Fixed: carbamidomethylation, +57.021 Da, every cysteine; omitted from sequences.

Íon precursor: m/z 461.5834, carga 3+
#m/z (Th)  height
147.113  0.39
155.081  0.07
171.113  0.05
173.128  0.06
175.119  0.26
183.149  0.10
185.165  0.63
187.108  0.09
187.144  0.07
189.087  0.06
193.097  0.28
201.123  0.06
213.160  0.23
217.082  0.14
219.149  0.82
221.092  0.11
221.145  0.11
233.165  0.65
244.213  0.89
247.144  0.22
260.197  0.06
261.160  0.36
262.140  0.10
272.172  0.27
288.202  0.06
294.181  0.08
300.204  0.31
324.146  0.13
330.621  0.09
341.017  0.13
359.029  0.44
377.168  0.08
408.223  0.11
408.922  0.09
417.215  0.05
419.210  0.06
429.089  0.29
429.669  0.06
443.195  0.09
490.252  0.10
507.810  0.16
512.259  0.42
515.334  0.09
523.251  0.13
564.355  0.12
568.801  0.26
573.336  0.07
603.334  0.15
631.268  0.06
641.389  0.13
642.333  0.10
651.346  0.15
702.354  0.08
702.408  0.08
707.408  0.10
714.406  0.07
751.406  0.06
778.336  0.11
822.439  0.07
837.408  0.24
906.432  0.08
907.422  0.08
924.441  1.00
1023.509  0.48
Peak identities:
- 147.113: y1
- 219.149: a2
- 247.144: b2
- 294.181: y2
- 408.223: y3
- 419.210: y7^2+
- 512.259: y9^2+
- 523.251: y4
- 568.801: y10^2+
- 642.333: y11^2+
- 651.346: y5
- 837.408: y7
- 906.432: y8-H2O
- 907.422: y8-NH3
- 924.441: y8
- 1023.509: y9
Call: VFIVSGEKDNFK
Reliability: secure, 99%
Alternative assignments: none found
Modifications: none
Molecular formula: C64H99N15O19
Theoretical neutral mass: 1381.7242 Da
Precursor error: +3.0 ppm
Matched intensity: 37%
Bond coverage: 10 of 11
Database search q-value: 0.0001
Source protein: Elongator complex protein 2 (EHI_111020, C4M5I3)
Location: 586-597
Residues whose order the peaks leave open: G6-E7

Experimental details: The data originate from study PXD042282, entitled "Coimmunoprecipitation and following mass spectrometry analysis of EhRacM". Origin (species): Entamoeba histolytica HM-1:IMSS. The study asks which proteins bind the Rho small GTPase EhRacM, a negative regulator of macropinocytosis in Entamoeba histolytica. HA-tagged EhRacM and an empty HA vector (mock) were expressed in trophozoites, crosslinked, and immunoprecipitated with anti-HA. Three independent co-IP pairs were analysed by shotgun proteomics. Experimental condition: strain: HM-1:IMSS; material: trophozoites; genotype: empty vector (pEhEx-HA mock); treatment: DSP crosslinking; medium: BIS medium; extract: anti-HA co-immunoprecipitation eluate. Digest: trypsin. Instrument for these spectra: Orbitrap Fusion Lumos.